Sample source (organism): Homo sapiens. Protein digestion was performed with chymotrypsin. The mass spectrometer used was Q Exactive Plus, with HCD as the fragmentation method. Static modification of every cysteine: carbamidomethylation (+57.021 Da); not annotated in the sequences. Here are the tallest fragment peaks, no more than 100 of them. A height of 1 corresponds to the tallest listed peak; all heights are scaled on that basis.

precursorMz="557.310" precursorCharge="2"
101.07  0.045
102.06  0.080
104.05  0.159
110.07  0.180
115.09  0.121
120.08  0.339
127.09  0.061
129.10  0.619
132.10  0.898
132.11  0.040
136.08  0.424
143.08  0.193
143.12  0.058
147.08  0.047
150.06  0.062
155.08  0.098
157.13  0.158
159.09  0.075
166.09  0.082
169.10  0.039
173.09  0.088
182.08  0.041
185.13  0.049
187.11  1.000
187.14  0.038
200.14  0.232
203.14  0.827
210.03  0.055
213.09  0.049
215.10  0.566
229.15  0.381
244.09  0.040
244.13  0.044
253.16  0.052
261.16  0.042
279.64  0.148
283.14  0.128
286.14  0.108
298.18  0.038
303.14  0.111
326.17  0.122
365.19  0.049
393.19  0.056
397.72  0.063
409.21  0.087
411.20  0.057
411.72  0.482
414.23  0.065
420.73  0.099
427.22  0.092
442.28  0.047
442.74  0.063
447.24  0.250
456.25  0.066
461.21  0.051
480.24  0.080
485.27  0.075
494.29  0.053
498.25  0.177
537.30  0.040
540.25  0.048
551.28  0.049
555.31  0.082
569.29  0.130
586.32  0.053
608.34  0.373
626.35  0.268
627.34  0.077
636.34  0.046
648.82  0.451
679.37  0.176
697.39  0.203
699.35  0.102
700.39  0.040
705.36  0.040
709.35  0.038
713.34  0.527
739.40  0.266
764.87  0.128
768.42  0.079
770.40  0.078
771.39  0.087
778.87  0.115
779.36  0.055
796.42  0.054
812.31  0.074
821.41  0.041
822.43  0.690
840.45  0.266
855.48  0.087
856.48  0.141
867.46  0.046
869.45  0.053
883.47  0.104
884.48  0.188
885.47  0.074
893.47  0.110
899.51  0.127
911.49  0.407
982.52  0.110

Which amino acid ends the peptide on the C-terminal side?
Leucine or isoleucine, written L/I.

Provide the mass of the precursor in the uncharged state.
1112.605 Da. Working: subtract the proton mass 1.00728 from the m/z, then multiply by 2.

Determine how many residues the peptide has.
Peptide length = 11 residues.

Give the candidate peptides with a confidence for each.
DVAKPDLTAAL
Assignment confidence: secure

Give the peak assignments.
| m/z | ion |
|---|---|
| 132.10 | y1 |
| 203.14 | y2 |
| 700.39 | y7 |
| 899.51 | y9 |
| 215.10 | b2 |
| 286.14 | b3 |
| 414.23 | b4 |
| 739.40 | b7 |
| 840.45 | b8 |
| 420.73 | b8++ |
| 911.49 | b9 |
| 456.25 | b9++ |
| 982.52 | b10 |
| 185.13 | y2-H2O |
| 822.43 | b8-H2O |
| 411.72 | b8-H2O++ |
| 893.47 | b9-H2O |
| 447.24 | b9-H2O++ |
| 187.11 | a2 |
| 244.13 | int. TAA |
| 326.17 | int. PDL |
| 427.22 | int. PDLT |
| 498.25 | int. PDLTA |
| 569.29 | int. PDLTAA |

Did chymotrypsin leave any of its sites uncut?
1, after L7.